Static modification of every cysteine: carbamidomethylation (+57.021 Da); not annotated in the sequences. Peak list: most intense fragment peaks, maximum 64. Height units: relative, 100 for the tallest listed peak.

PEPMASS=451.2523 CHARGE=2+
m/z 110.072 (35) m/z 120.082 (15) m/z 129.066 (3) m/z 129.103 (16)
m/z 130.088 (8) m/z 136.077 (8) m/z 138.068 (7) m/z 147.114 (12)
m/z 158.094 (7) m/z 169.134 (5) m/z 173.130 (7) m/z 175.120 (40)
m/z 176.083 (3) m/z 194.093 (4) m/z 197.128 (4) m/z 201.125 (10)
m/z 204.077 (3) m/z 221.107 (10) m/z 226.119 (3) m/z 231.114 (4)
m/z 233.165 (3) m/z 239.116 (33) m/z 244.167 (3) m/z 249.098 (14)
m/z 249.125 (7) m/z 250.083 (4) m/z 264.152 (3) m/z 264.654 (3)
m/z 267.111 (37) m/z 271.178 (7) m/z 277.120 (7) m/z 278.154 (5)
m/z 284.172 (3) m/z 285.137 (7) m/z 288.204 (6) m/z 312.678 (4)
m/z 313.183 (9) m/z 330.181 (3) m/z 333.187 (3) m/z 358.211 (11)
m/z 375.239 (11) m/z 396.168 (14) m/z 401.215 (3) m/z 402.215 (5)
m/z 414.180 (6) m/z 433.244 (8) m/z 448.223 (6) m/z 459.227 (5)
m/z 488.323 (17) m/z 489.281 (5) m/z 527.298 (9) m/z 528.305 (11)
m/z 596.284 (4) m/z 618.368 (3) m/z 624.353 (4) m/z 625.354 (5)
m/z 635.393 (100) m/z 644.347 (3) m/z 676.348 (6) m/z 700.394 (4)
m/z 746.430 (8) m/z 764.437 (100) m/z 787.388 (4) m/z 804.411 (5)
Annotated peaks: 175.120 y1; 288.204 y2; 375.239 y3; 488.323 y4; 635.393 y5; 764.437 y6; 267.111 b2; 414.180 b3; 158.094 y1-NH3; 271.178 y2-NH3; 358.211 y3-NH3; 618.368 y5-NH3; 746.430 y6-H2O; 249.098 b2-H2O; 396.168 b3-H2O; 596.284 b5-H2O; 239.116 a2; 173.130 internal IS-CO; 201.125 internal IS; 249.125 internal EF-CO; 277.120 internal EF; 110.072 imm(H); 120.082 imm(F)
Peptide matches:
1) HEFISIR	0.99
Mods: none | Precursor error: +9.2 ppm | Bonds covered: 6 of 6 | Observed mass: 900.490 Da

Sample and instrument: The protease used was trypsin. Instrument used: Orbitrap Fusion Lumos. Fragmentation used: HCD.